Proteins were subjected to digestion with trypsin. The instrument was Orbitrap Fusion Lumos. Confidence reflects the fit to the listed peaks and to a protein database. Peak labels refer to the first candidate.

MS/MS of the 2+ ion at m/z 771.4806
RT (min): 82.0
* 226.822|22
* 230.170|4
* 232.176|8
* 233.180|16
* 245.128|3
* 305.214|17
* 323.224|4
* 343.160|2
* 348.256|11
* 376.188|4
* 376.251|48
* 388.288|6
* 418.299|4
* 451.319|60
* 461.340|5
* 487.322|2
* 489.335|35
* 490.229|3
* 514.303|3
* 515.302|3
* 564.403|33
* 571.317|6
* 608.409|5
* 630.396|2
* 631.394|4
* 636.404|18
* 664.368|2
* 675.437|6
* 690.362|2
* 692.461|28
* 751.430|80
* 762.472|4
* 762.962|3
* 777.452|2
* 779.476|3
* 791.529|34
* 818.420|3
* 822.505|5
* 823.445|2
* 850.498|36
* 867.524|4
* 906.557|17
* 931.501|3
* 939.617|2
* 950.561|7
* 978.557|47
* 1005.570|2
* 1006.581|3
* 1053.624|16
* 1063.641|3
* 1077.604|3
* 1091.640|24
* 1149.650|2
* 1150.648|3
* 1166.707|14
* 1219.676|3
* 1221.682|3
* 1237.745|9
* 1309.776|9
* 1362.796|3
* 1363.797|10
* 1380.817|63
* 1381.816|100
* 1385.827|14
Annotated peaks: 751.430 (b4), 451.319 (y1), 376.251 (b1), 978.557 (b6), 850.498 (b5), 489.335 (b2), 791.529 (y4), 564.403 (y2), 692.461 (y3), 1091.640 (b7), 636.404 (b3), 305.214 (cleaved tag), 906.557 (y5), 1053.624 (y6), 1166.707 (y7), 348.256 (a1), 950.561 (a6), 675.437 (y3-NH3), 461.340 (a2), 608.409 (a3), 822.505 (a5), 762.472 (p-H2O++), 376.188 (int(LFD)), 1063.641 (a7), 490.229 (int(FDVQ)), 762.962 (p-NH3++), 343.160 (int(DVQ))
Suggested sequence: [+304.2071]-ALFDVQIK[+304.2071]
Match probability: 99%
Modifications: a TMTpro tag on the N-terminus and a TMTpro tag on K8
Share of listed intensity explained: 62%
Bonds covered: 7 of 7
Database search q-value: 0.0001
Observed mass: 1540.947 Da
Order not fixed by the main ion series: none